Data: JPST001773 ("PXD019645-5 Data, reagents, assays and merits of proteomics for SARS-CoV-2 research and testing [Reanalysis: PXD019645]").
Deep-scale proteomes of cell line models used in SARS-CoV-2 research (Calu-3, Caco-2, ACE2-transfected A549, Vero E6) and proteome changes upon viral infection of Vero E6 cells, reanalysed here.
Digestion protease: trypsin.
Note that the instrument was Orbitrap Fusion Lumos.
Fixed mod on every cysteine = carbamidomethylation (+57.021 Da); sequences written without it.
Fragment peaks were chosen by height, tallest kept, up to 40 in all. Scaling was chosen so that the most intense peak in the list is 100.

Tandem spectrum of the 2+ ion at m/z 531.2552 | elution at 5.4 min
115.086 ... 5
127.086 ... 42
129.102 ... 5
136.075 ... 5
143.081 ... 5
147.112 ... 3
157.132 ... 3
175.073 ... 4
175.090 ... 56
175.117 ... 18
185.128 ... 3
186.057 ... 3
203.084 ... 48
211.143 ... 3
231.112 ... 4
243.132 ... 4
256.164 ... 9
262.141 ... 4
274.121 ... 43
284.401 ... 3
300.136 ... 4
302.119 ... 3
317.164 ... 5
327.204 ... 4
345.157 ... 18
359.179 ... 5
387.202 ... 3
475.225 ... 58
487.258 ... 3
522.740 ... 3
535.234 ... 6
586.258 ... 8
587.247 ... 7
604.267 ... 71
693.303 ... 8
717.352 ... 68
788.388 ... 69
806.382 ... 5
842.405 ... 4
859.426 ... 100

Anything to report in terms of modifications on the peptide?
No, none to report.

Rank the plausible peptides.
  AMAALEGQDR [99%]

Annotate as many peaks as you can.
  115.086 int AA-CO
  143.081 int AA
  157.132 int AL-CO
  175.090 a2
  175.117 y1
  185.128 int AL
  203.084 b2
  243.132 int LE
  256.164 int AAL
  274.121 b3
  317.164 a4
  345.157 b4
  359.179 y6(2+)
  387.202 int MAAL
  475.225 y4
  522.740 p-NH3(2+)
  586.258 y5-H2O
  604.267 y5
  717.352 y6
  788.388 y7
  842.405 y8-NH3
  859.426 y8